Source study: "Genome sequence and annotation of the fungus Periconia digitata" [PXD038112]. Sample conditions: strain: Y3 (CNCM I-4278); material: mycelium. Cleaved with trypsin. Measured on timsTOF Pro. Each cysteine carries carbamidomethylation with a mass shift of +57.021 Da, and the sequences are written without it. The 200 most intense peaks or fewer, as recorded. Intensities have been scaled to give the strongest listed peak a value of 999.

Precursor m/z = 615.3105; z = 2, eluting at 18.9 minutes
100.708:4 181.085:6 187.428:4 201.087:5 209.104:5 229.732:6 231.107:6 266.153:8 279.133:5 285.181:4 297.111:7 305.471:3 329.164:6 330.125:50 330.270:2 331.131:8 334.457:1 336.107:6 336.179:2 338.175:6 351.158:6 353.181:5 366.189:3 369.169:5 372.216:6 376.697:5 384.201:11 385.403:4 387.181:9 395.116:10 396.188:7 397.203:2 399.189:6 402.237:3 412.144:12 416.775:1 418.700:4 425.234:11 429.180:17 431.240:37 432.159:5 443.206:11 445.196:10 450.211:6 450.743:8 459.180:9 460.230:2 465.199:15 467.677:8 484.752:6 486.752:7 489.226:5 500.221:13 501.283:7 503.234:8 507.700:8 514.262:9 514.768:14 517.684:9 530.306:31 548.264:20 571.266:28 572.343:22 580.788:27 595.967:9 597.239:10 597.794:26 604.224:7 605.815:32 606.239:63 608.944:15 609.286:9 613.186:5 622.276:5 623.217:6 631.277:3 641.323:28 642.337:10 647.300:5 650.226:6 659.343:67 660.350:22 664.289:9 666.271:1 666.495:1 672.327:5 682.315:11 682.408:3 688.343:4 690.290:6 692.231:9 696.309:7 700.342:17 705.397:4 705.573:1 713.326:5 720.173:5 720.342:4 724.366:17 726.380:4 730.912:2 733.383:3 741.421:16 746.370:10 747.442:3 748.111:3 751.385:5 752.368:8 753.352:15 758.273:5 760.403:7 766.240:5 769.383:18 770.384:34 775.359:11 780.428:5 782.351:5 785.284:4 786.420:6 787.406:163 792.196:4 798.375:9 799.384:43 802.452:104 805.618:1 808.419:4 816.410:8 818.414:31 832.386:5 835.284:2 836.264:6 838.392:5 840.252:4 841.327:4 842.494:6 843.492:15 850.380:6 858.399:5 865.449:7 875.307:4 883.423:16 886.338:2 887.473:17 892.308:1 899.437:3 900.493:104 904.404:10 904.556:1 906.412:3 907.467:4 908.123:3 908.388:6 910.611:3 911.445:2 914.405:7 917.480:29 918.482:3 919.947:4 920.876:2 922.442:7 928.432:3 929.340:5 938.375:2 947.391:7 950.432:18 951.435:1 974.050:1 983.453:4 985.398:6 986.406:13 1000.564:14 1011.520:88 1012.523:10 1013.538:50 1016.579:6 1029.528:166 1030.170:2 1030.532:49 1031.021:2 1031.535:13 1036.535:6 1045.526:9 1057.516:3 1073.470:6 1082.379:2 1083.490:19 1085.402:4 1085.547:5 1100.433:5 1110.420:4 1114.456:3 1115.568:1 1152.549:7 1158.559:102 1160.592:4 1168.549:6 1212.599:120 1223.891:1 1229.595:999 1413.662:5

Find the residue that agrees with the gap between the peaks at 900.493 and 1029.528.
Taking the difference yields 129.035, in agreement with glutamate (E), residue mass 129.043.

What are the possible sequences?
AEELQEVFHK
Certainty: 99%

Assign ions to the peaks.
ion	m/z
y3 +FHK	431.24
y4 +V	530.31
y5 +E	659.34
y6 +Q	787.41
y7 +L	900.49
y7^2	450.74
y8 +E	1029.53
y9 +E	1158.56
b2 +AE	201.09
b3 +E	330.13
b4 +L	443.21
b5 +Q	571.27
b7 +EV	799.38
b9 +FH	1083.49
y5-H2O	641.32
y6-H2O	769.38
y6-NH3	770.38
y8-H2O	1011.52
b6-H2O	682.32
b7-NH3	782.35
b8-H2O	928.43
VFH internal	384.20
b3 isotope	331.13
y5 isotope	660.35
y8-H2O isotope	1012.52
y8 isotope	1030.53
y8 2nd isotope	1031.54

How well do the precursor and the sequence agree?
The calculated m/z comes out at 615.3117, for an error of -1.9 ppm.

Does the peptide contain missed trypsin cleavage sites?
Missed sites: 0.

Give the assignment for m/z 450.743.
The peak at m/z 450.743 comes from y7^2, that is, the last 7 residues (LQEVFHK), charge 2+.